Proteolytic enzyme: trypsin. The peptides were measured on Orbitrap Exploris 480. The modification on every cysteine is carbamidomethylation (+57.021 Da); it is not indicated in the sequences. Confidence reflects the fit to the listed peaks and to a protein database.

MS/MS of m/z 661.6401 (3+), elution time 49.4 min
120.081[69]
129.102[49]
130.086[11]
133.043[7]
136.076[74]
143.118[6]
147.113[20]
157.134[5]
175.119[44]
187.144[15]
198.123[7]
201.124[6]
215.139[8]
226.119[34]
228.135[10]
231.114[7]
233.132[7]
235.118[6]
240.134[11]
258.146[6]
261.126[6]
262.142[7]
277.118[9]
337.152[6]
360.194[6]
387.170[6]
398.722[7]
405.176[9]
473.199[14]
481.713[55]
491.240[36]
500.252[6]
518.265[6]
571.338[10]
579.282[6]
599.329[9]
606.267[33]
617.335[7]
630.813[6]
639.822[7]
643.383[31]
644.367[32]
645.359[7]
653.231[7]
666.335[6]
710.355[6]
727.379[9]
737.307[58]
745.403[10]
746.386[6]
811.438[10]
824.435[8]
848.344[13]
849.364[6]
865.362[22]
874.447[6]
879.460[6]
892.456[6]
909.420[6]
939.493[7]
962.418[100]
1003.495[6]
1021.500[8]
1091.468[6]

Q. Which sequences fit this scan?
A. {"EKM(ox)IVQFEPQMDGCVR": "99%"}

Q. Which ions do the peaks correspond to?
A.
175.12 y1+
491.24 y4+
606.27 y5+
737.31 y6+
865.36 y7+
962.42 y8+
481.71 y8++
1091.47 y9+
258.15 b2+
405.18 b3+
518.27 b4+
617.34 b5+
892.46 b7+
1021.50 b8+
848.34 y7-NH3+
473.20 y8-NH3++
240.13 b2-H2O+
387.17 b3-H2O+
500.25 b4-H2O+
599.33 b5-H2O+
727.38 b6-H2O+
874.45 b7-H2O+
1003.50 b8-H2O+
198.12 internal PQ-CO
226.12 internal PQ
228.14 internal VQ
233.13 internal M(ox)I-CO
261.13 internal M(ox)I
277.12 internal FE
360.19 internal M(ox)IV
120.08 imm F
133.04 imm C(cam)